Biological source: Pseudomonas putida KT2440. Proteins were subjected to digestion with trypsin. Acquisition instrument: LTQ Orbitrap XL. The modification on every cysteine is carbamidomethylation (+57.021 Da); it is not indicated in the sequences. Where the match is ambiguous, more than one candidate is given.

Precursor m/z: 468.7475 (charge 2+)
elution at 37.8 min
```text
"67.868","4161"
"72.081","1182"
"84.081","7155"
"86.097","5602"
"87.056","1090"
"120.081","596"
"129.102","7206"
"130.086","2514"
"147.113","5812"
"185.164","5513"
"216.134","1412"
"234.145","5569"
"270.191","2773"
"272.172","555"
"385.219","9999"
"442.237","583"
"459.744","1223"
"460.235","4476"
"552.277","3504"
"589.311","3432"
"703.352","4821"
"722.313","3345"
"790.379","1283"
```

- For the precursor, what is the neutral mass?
  935.480 Da, the result of (m/z minus 1.00728) times 2.

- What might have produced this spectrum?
  RIN(deam)GFNSK (99%)

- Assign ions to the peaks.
  84.081 imm. K-NH3, 86.097 imm. L/I, 87.056 imm. N, 120.081 imm. F, 129.102 y1-H2O, 130.086 y1-NH3, 147.113 y1, 216.134 y2-H2O, 234.145 y2, 270.191 b2, 385.219 b3, 442.237 b4, 459.744 parent-H2O²⁺, 460.235 parent-NH3²⁺, 552.277 y5, 589.311 b5, 703.352 b6, 790.379 b7

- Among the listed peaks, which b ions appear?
  b2, b3, b4, b5, b6 and b7.